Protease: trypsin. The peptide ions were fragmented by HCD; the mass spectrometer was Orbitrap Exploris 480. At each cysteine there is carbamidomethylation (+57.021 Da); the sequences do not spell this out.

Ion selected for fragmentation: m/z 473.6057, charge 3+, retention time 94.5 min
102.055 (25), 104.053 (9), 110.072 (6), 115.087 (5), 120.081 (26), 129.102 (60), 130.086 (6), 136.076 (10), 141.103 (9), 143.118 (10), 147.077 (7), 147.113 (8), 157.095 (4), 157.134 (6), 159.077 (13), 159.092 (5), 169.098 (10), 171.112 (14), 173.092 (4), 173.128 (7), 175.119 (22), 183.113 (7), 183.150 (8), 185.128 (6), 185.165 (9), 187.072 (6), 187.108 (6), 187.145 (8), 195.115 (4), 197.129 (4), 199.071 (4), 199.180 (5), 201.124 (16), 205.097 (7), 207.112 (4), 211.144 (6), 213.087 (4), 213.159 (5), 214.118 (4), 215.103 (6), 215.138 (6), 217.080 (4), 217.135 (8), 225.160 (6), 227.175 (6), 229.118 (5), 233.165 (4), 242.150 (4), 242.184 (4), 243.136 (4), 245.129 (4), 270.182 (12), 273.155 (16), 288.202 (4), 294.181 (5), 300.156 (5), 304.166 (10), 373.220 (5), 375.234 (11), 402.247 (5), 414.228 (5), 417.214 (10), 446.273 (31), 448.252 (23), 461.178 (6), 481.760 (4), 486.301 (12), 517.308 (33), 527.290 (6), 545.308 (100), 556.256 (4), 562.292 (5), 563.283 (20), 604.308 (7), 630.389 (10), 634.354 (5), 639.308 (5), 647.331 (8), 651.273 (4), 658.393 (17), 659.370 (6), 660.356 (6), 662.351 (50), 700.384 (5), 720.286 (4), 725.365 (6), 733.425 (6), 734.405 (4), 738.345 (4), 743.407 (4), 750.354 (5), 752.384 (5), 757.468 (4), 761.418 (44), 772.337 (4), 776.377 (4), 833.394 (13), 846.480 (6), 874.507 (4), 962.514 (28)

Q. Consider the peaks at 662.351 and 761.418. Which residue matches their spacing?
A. Observed 99.067, residue mass 99.068, matched to valine (V).

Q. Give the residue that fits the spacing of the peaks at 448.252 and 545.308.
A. Peak-to-peak difference 97.056; matches proline (P), residue mass 97.053.

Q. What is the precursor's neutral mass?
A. The value is 1417.795 Da, the product of (m/z − 1.00728) and 3.

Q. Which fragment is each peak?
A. y1 (147.113); y4 (448.252); y5 (545.308); y5++ (273.155); y6 (658.393); y7 (757.468); b5 (563.283); b6 (662.351); b7 (761.418); b8 (874.507); y1-H2O (129.102); y1-NH3 (130.086); y2-NH3 (187.108); b2-NH3 (169.098); b4-NH3 (417.214); b7-H2O (743.407); a6 (634.354); a7 (733.425); imm(E) (102.055); imm(F) (120.081)

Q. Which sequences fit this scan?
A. KGTFEVVLPPFGK, firm, 99%